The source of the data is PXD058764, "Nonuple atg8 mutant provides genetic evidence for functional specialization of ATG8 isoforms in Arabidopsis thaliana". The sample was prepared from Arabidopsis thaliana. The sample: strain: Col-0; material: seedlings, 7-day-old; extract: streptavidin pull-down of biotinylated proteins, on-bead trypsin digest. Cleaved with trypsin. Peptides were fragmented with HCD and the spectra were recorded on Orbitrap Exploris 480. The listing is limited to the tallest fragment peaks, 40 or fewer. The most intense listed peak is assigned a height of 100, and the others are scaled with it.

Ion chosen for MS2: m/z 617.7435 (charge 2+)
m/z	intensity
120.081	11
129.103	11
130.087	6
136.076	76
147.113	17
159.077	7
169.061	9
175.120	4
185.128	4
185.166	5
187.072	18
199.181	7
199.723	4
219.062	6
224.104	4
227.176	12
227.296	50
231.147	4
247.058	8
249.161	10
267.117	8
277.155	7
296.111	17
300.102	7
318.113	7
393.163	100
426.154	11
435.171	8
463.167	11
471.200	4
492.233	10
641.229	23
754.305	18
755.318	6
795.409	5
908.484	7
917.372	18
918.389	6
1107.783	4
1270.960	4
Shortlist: {"EGMYIC[Methylthio]VPC[Methylthio]K": "99%"}
Molecular formula: C51H83N11O14S5
Mass error: -0.0 ppm
Explained intensity: 71%
Backbone bonds with an ion: 8 of 9
Observed mass: 1233.472 Da
Order not shown by the fragments: E1-G2
Ion assignments: 129.10 (y1-H2O), 130.09 (y1-NH3), 136.08 (immonium Y), 147.11 (y1), 159.08 (a2), 169.06 (b2-H2O), 187.07 (b2), 219.06 (int(PC[Methylthio]-CO)), 247.06 (int(PC[Methylthio])), 249.16 (int(YI-CO)), 277.16 (int(YI)), 296.11 (y2), 300.10 (b3-H2O), 318.11 (b3), 393.16 (y3), 426.15 (int(YIC[Methylthio])), 463.17 (b4-H2O), 492.23 (y4), 641.23 (y5), 754.31 (y6), 917.37 (y7)